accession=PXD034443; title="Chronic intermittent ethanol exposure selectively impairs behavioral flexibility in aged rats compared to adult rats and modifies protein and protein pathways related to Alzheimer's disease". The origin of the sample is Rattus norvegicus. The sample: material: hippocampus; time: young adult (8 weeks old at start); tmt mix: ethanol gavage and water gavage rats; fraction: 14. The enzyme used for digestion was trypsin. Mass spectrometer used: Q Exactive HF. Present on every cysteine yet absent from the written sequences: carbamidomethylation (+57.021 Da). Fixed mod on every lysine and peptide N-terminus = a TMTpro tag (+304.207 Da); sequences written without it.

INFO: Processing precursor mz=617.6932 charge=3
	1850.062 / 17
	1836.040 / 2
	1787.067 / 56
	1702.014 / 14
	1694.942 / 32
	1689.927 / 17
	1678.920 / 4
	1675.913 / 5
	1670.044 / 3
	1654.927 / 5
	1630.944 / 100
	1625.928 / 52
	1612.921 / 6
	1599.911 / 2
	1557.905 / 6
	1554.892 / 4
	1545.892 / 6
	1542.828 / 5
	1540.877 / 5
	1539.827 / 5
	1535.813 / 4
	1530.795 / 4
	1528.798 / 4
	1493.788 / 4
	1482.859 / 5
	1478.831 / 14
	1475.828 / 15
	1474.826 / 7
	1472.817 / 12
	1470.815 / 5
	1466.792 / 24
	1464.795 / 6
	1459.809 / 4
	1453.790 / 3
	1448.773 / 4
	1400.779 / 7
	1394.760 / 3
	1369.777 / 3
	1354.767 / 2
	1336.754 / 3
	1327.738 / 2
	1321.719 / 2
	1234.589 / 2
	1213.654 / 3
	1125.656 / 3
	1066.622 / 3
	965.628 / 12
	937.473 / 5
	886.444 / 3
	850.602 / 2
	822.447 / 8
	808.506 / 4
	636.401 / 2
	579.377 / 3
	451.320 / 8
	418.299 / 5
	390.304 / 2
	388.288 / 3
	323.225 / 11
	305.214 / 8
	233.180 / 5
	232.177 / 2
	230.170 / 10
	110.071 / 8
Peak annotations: b_3 at 965.628, y_1 at 451.320, y_4-CH4SO at 822.447, intact tag at 305.214, b_1 at 418.299, y_5-CH4SO at 937.473, y_6-CH4SO at 1369.777, y_2 at 579.377, b_6-CH4SO at 1336.754, y_4 at 886.444, b_4 at 1125.656, a_1 at 390.304, b_2 at 850.602
Top hit: LKDCM[+15.9949]QK
ID confidence: very likely
PTMs: oxidation on M5 | Monoisotopic mass: 1850.0576 Da | Error: +0.1 ppm | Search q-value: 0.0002 | Species: Rattus norvegicus